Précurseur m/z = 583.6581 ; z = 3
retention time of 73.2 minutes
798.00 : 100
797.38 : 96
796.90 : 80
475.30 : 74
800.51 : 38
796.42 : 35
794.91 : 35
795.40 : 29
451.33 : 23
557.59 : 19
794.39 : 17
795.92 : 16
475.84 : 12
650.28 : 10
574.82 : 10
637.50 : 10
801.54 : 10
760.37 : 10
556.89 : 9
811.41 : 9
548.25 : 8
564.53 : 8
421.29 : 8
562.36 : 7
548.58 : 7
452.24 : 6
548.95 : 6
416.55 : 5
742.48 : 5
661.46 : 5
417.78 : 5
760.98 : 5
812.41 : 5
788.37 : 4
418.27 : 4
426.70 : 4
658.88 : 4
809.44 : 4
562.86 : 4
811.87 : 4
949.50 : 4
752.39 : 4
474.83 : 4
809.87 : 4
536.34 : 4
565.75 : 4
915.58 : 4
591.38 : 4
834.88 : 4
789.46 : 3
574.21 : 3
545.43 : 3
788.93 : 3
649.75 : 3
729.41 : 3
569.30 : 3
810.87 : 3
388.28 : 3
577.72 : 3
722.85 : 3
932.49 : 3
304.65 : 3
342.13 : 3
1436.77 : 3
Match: (+304.21)-FRPEDYWK(+304.21)
Assignment confidence: 0.99
Elemental formula: C71[13C]14H123N15[15N]4O20 | Calculated monoisotopic mass: 1747.9543 Da | Bond coverage: 4 of 7 | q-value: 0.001 | From protein: Putative lipoprotein (KY5_5078, A0A291QF03) | Taxon: Streptomyces formicae | Peptide ends: one end was not made by the enzyme | Residues whose order the peaks leave open: F1-E4
Ion assignments: [(451.33, "y1"), (475.30, "b5 2+"), (548.25, "b6-H2O 2+ or b6-NH3 2+"), (556.89, "b6 2+"), (591.38, "b2-NH3"), (637.50, "y2"), (650.28, "b7 2+"), (800.51, "y3"), (801.54, "y3 M+1"), (915.58, "y4"), (949.50, "b5")]

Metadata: In terms of species, the sample is from Streptomyces formicae. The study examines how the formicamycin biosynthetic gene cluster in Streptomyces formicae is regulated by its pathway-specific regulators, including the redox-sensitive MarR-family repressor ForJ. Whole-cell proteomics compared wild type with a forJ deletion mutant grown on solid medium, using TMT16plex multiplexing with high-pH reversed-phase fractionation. Sample details: material: whole-cell biomass; medium: SFM agar; time: 5 days growth. Enzyme: trypsin. The measurements used Orbitrap Eclipse as the mass spectrometer and CID for fragmentation. Expect fragment mass errors of up to 0.5 m/z.